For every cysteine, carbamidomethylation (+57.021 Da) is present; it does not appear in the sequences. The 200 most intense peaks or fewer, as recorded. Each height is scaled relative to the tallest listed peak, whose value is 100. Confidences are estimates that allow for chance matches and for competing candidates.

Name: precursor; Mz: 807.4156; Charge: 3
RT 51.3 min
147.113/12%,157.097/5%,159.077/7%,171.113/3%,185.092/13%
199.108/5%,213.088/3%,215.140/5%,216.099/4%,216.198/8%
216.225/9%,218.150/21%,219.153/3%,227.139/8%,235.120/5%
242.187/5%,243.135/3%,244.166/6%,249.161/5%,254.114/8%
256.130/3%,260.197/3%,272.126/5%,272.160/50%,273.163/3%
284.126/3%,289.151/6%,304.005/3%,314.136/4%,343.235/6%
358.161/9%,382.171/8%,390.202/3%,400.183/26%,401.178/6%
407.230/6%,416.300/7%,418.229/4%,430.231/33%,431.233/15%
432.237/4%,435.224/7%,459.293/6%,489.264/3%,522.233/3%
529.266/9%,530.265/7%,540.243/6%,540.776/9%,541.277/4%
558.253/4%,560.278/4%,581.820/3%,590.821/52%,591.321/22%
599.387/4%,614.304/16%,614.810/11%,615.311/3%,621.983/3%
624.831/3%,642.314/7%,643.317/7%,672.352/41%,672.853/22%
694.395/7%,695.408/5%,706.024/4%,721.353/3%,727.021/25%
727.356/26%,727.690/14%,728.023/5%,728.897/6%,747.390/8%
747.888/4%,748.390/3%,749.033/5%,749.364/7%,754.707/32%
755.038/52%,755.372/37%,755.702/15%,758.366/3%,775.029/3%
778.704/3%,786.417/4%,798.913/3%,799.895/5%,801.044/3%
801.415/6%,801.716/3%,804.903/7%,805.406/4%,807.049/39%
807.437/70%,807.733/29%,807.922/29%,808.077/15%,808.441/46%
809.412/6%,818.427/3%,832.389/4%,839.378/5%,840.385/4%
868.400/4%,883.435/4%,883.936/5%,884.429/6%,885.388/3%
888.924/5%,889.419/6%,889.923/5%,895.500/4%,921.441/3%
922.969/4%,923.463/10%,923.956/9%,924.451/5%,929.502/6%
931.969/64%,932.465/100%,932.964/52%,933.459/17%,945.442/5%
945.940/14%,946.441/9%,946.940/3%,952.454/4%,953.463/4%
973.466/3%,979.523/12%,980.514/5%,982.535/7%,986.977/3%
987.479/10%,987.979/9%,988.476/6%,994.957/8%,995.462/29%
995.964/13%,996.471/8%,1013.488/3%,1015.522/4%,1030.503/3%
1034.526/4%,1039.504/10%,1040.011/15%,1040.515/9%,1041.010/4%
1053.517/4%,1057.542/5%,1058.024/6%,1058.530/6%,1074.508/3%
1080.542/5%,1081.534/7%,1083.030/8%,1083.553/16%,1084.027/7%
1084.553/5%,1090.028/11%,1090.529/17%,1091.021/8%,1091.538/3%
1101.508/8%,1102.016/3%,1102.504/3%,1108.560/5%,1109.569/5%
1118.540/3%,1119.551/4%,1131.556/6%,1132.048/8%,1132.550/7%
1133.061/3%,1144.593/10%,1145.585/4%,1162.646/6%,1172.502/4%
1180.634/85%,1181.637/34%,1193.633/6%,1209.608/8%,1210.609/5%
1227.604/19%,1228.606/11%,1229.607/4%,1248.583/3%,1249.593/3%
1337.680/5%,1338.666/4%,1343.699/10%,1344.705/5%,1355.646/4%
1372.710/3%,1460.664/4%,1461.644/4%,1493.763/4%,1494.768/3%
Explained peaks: 147.113 (y1) | 242.187 (b2) | 343.235 (y3) | 540.776 (b9^2+) | 541.277 (b9^2+ M+1) | 599.387 (y5) | 614.304 (y10^2+) | 614.810 (y10^2+ M+1) | 615.311 (y10^2+ M+2) | 727.021 (y18^3+) | 727.356 (y18^3+ M+1) | 727.690 (y18^3+ M+2) | 728.023 (y18^3+ M+3) | 801.415 (prec-H2O^3+) | 1015.522 (y8) | 1030.503 (b17-H2O^2+) | 1039.504 (b17^2+) | 1040.011 (b17^2+ M+1) | 1040.515 (b17^2+ M+2) | 1041.010 (b17^2+ M+3) | 1058.024 (y18-CH4SO^2+) | 1058.530 (y18-CH4SO^2+ M+1) | 1080.542 (b9) | 1090.028 (y18^2+) | 1090.529 (y18^2+ M+1) | 1091.021 (y18^2+ M+2) | 1193.633 (b10) | 1227.604 (y10) | 1228.606 (y10 M+1) | 1229.607 (y10 M+2)
Ranking: {"IKPHLM[Oxidation]SQELPDDWDKQPVK": "90%"}
Modifications: oxidation on M6 | Calculated monoisotopic mass: 2419.2206 Da | Mass error: +1.8 ppm | Intensity explained: 14% | Bond coverage: 7 of 19 | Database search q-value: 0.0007 | Protein's organism: Bos taurus | Measured neutral mass: 2419.225 Da
Probably mixed in: SAPSSQPSANGVQTEGLDYDRLK (3+), giving 159.077 (b2) | 256.130 (b3) | 260.197 (y2) | 416.300 (y3) | 558.253 (b6) | 809.412 (y6) | 979.523 (y8) | 1108.560 (y9) | 1209.608 (y10) | 1493.763 (y13)

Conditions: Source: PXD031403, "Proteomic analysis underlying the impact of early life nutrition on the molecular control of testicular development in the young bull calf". Organism: Bos taurus. Recorded for this sample: material: testes parenchyma. Digestion was done with trypsin. Fragment spectra were generated by HCD and measured on Q Exactive.